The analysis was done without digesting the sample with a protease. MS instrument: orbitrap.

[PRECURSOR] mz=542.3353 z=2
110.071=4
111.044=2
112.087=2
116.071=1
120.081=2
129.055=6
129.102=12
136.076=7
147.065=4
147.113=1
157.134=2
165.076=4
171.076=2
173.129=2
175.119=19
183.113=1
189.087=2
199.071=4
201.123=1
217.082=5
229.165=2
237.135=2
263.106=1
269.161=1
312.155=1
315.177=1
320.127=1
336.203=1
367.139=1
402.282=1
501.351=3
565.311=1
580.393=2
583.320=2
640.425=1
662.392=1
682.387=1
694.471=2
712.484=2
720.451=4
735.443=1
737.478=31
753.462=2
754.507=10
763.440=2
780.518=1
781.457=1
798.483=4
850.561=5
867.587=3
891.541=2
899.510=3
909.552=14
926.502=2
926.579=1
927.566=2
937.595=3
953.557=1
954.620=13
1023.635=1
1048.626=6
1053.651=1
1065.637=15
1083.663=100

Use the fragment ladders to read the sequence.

Precursor m/z = 542.3353, charge = 2+, neutral mass = 1082.656 Da.

Starting from water plus a proton (19.018), the y series reads from the C-terminus:
y1 175.119: +156.101 = R
y3 402.282: +227.163 = tentatively K + V, order unknown
y4 501.351: +99.069 = V
y6 754.507: +253.156 = tentatively P + R, order unknown
y7 867.587: +113.080 = L/I
y8 954.620: +87.033 = S
What is left from the last y ion to MH+: 129.04 = E

The b-ion series, read from the N-terminus, with a start of 1.007 (one proton):
b2 217.082: +216.075 = tentatively C + L/I, or D + T, or E + S, order unknown
b(n) 583.320: +366.238 = a gap of unknown composition
b(n) 682.387: +99.067 = V
b(n) 781.457: +99.070 = V
b(n) 909.552: +128.095 = K
From the final b ion to the whole peptide (MH+ minus water): 156.10 = R

Partial sequence: ESL[253.156]VVKR. Mass does not tell L from I, so L stands for either.

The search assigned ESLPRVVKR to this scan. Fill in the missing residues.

253.156: PR, 253.154 by calculation
The peptide's calculated mass is 1082.656 Da.

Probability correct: 0.99
Labelled peaks: 112.087 -> immonium R-NH3, 175.119 -> y1, 189.087 -> a2, 199.071 -> b2-H2O, 217.082 -> b2, 312.155 -> b3-H2O, 402.282 -> y3, 501.351 -> y4, 565.311 -> b5-H2O, 580.393 -> internal PRVVK, 583.320 -> b5, 640.425 -> y5-NH3, 682.387 -> b6, 737.478 -> y6-NH3, 753.462 -> a7, 754.507 -> y6, 763.440 -> b7-H2O, 781.457 -> b7, 850.561 -> y7-NH3, 867.587 -> y7, 891.541 -> b8-H2O, 909.552 -> b8, 937.595 -> y8-NH3, 954.620 -> y8, 1083.663 -> parent